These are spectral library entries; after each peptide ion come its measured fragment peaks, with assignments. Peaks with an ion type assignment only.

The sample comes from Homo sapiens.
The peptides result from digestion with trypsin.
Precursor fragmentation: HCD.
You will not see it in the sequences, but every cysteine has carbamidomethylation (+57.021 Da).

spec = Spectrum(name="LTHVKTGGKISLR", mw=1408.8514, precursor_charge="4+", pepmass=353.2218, ms2=[
    (110.07, 31, "Imm-H"),
    (158.09, 5, "y1-NH3"),
    (175.12, 30, "y1"),
    (186.13, 8, "int. GK"),
    (187.15, 13, "a2"),
    (209.14, 16, "int. HV-CO"),
    (211.12, 7, "int. TH-CO"),
    (215.14, 6, "b2"),
    (221.10, 9, "int. TH-H2O"),
    (228.17, 10, "int. VK"),
    (237.14, 15, "int. HV"),
    (239.12, 54, "int. TH"),
    (288.21, 15, "y2"),
    (334.19, 4, "b3-H2O"),
    (337.23, 6, "y6++"),
    (338.19, 19, "int. THV"),
    (344.19, 5, "int. KTGG"),
    (357.23, 5, "y3-H2O"),
    (365.74, 17, "y7++"),
    (375.24, 100, "y3"),
    (399.25, 73, "y11+++"),
    (407.25, 6, "y8-H2O++"),
    (416.26, 26, "y8++"),
    (432.93, 78, "y12+++"),
    (433.27, 88, "y12+++ iso1"),
    (451.27, 8, "b4"),
    (461.78, 6, "b9++"),
    (471.30, 5, "y9-H2O++"),
    (471.80, 5, "y9-NH3++"),
    (480.31, 30, "y9++"),
    (488.32, 76, "y4"),
    (520.84, 7, "y10-H2O++"),
    (529.84, 40, "y10++"),
    (598.37, 5, "y11++"),
    (616.42, 6, "y5"),
    (673.44, 7, "y6"),
    (730.46, 17, "y7"),
    (813.50, 6, "y8-H2O"),
    (831.51, 32, "y8")
])
P(correct): 99%

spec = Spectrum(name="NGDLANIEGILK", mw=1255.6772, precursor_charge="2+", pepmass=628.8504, ms2=[
    (129.10, 12, "y1-H2O"),
    (130.09, 4, "y1-NH3"),
    (144.08, 8, "a2"),
    (147.11, 19, "y1"),
    (155.05, 8, "b2-NH3"),
    (172.07, 37, "b2"),
    (173.06, 10, "int. GD"),
    (185.13, 5, "int. LA"),
    (260.20, 21, "y2"),
    (269.09, 5, "b3-H2O"),
    (270.07, 13, "b3-NH3"),
    (287.10, 47, "b3"),
    (300.16, 5, "int. DLA"),
    (383.16, 4, "b4-NH3"),
    (400.19, 8, "b4"),
    (414.20, 10, "int. DLAN"),
    (430.30, 35, "y4"),
    (559.35, 33, "y5"),
    (672.43, 22, "y6"),
    (769.45, 10, "y7-NH3"),
    (786.48, 66, "y7"),
    (857.51, 100, "y8"),
    (970.60, 29, "y9"),
    (1085.62, 13, "y10")
])
P(correct): 99%

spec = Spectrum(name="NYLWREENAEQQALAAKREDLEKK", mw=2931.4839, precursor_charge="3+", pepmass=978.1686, ms2=[
    (129.10, 70, "y1-H2O"),
    (130.09, 13, "y1-NH3"),
    (147.11, 30, "y1"),
    (250.12, 51, "a2"),
    (257.12, 11, "int. QQ"),
    (257.20, 13, "y2-H2O"),
    (275.21, 48, "y2"),
    (278.11, 32, "b2"),
    (386.24, 9, "y3-H2O"),
    (391.20, 27, "b3"),
    (517.33, 28, "y4"),
    (588.78, 9, "b9++"),
    (589.28, 13, "b9++ iso1"),
    (650.89, 9, "y11++"),
    (717.33, 11, "b11++"),
    (781.35, 22, "b12++"),
    (816.87, 17, "b13++"),
    (862.43, 9, "b6"),
    (972.16, 18, "parent-H2O+++"),
    (972.50, 41, "parent-NH3+++"),
    (991.47, 12, "b7"),
    (1036.05, 9, "y18++"),
    (1105.52, 13, "b8"),
    (1116.65, 16, "y9"),
    (1176.55, 18, "b9"),
    (1187.67, 30, "y10"),
    (1208.58, 51, "b20++"),
    (1209.09, 83, "b20++ iso1"),
    (1263.15, 9, "y21-NH3++"),
    (1265.14, 15, "b21++"),
    (1300.76, 26, "y11"),
    (1305.59, 49, "b10"),
    (1321.13, 20, "b22-NH3++"),
    (1329.65, 41, "b22++"),
    (1330.15, 100, "b22++ iso1"),
    (1371.79, 21, "y12"),
    (1393.70, 28, "b23++"),
    (1433.65, 19, "b11")
])
P(correct): 99%

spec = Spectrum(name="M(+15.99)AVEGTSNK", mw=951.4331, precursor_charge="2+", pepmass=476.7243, ms2=[
    (129.10, 75, "y1-H2O"),
    (130.09, 12, "y1-NH3"),
    (147.11, 26, "y1"),
    (155.08, 8, "b2-CH4SO"),
    (191.09, 98, "a2"),
    (201.12, 5, "int. VE-CO"),
    (219.08, 56, "b2"),
    (229.12, 9, "int. VE"),
    (244.13, 13, "y2-NH3"),
    (254.15, 33, "b3-CH4SO"),
    (261.16, 29, "y2"),
    (318.15, 49, "b3"),
    (331.16, 8, "y3-NH3"),
    (348.19, 29, "y3"),
    (383.19, 7, "b4-CH4SO"),
    (444.72, 50, "parent-CH4SO++"),
    (449.24, 16, "y4"),
    (468.21, 11, "parent-NH3++"),
    (488.25, 9, "y5-H2O"),
    (506.26, 68, "y5"),
    (617.29, 36, "y6-H2O"),
    (635.30, 100, "y6"),
    (716.36, 6, "y7-H2O"),
    (734.37, 66, "y7"),
    (805.41, 31, "y8")
])
P(correct): 99%

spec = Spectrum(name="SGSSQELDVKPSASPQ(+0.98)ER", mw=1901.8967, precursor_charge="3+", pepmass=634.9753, ms2=[
    (145.06, 29, "b2"),
    (232.09, 12, "b3"),
    (436.71, 60, "y8++"),
    (447.19, 18, "b5"),
    (500.76, 24, "y9++"),
    (550.29, 23, "y10++"),
    (607.80, 26, "y11++"),
    (628.97, 66, "parent-H2O+++"),
    (664.35, 70, "y12++"),
    (728.87, 75, "y13++"),
    (792.90, 57, "y14++"),
    (836.41, 80, "y15++"),
    (872.42, 100, "y8"),
    (879.93, 28, "y16++")
])
P(correct): 98%